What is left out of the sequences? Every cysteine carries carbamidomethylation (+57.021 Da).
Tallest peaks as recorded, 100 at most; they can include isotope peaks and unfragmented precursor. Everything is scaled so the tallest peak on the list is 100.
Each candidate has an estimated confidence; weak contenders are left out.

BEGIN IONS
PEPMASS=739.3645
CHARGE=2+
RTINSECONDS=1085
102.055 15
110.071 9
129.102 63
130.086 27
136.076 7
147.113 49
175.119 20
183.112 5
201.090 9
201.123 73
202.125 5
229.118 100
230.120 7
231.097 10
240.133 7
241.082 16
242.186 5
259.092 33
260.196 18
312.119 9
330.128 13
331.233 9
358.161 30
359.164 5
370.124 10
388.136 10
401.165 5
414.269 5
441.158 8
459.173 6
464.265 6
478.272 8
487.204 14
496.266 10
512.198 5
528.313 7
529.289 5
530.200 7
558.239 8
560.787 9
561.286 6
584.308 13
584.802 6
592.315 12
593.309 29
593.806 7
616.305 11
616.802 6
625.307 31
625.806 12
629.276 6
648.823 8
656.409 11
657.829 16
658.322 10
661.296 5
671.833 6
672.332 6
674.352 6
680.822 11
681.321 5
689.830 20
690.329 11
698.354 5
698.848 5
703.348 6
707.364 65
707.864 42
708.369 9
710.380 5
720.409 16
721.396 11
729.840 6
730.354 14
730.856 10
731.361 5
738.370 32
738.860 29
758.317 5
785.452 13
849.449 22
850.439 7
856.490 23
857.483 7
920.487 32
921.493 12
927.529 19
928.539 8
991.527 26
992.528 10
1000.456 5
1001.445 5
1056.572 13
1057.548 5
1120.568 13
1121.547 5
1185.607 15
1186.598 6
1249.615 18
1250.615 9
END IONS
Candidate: VEEEAAQ[Deamidated]KNM[Oxidation]ALK - 98%
PTMs: deamidation on Q7 and oxidation on M10 | Molecular formula: C61H104N16O24S | Calculated monoisotopic mass: 1476.7130 Da | Precursor error: +1.0 ppm | Intensity explained: 81% | Protein: Myosin-9 (MYH9, P35579) | Protein's organism: Homo sapiens | Neutral mass: 1476.714 Da
Matched peaks:
147.113  y1
260.196  y2
331.233  y3
478.272  y4
592.315  y5
720.409  y6
849.449  y7
920.487  y8
991.527  y9
496.266  y9(2+)
1120.568  y10
560.787  y10(2+)
1249.615  y11
625.307  y11(2+)
689.830  y12(2+)
229.118  b2
358.161  b3
487.204  b4
558.239  b5
629.276  b6
758.317  b7
1000.456  b9
129.102  y1-18
130.086  y1-17
242.186  y2-18
414.269  y4-64
528.313  y5-64
656.409  y6-64
785.452  y7-64
856.490  y8-64
927.529  y9-64
464.265  y9-64(2+)
1056.572  y10-64
1185.607  y11-64
593.309  y11-64(2+)
616.305  y11-18(2+)
657.829  y12-64(2+)
680.822  y12-18(2+)
201.123  a2
707.364  p-64(2+)
730.354  p-18(2+)
231.097  int. EE-28
241.082  int. EE-18
259.092  int. EE
312.119  int. EEA-18
330.128  int. EEA
370.124  int. EEE-18
388.136  int. EEE
401.165  int. EEAA
459.173  int. EEEA
102.055  Imm-E
202.125  a2 13C
230.120  b2 13C
359.164  b3 13C
561.286  y10(2+) 13C
593.806  y11-64(2+) 13C
616.802  y11-18(2+) 13C
625.806  y11(2+) 13C
681.321  y12-18(2+) 13C
690.329  y12(2+) 13C
707.864  p-64(2+) 13C
708.369  p-64(2+) 13C2
730.856  p-18(2+) 13C
731.361  p-18(2+) 13C2
921.493  y8 13C
928.539  y9-64 13C
992.528  y9 13C
1250.615  y11 13C

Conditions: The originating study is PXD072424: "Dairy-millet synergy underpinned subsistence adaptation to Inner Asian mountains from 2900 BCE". Species of origin: Homo sapiens. Sample conditions: material: dental calculus; extract: EDTA demineralization, FASP tryptic digest. Proteins were cut into peptides with trypsin. Acquisition was done on Q Exactive HF.